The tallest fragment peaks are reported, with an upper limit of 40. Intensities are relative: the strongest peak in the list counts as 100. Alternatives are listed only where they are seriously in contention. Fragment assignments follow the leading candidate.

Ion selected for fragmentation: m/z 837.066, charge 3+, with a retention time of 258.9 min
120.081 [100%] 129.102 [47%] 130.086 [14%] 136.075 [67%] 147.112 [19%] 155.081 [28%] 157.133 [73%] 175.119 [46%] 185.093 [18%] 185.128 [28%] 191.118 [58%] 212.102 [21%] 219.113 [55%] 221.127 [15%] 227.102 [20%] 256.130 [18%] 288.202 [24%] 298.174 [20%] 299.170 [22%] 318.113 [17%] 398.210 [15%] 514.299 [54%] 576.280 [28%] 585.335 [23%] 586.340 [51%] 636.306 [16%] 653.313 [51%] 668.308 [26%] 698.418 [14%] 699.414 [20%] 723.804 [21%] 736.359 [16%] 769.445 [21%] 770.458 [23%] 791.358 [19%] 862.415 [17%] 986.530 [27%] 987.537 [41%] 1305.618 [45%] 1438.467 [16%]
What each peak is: y1 147.112, y5 576.280, y7 791.358, y8 862.415, y13++ 668.308, b2 185.128, b3 299.170, b7 653.313, y1-H2O 129.102, y1-NH3 130.086, b7-NH3 636.306, a2 157.133, int. PGT 256.130, imm(F) 120.081
Peptide: AINPEAGFFGVAPGTSMATNPNAM[Oxidation]K (90%)
PTMs: oxidation on M24
Elemental formula: C109H169N29O35S2
Theoretical neutral mass: 2508.1777 Da
Explained intensity: 38%
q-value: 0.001
Protein: phosphoenolpyruvate carboxykinase (GTP) (TRIADDRAFT_49773, B3RIR2)
Residues: 312-336

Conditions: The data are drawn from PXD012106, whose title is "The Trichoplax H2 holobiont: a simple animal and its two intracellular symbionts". The sample under study is from Trichoplax sp. H2. Proteolysis: trypsin. Instrument = Q Exactive; fragmentation = HCD.